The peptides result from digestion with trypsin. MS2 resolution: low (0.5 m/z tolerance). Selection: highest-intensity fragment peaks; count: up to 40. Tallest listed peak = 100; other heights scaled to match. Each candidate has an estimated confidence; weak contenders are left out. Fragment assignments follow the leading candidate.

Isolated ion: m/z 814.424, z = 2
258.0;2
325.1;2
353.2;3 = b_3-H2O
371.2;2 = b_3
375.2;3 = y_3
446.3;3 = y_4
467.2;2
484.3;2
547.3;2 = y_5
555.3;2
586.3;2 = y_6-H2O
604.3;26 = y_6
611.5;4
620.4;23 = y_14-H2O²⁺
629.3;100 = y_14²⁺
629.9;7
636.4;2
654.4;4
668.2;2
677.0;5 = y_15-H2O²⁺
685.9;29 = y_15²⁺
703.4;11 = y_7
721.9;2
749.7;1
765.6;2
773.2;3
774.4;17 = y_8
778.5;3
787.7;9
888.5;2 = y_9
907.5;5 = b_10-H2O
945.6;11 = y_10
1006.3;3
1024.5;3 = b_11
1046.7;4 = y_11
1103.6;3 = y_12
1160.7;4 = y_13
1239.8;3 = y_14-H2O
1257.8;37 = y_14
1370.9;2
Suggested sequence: EQLPGGTGNAVGTASIR, probability 0.99
PTMs: none; Formula: C67H114N22O25; Cleavages seen: 13 of 16; Protein match: Gamma-aminobutyric acid receptor subunit alpha-5 (Gabra5, P19969); Location: 392-408; Organism: Rattus norvegicus; Observed mass: 1626.833 Da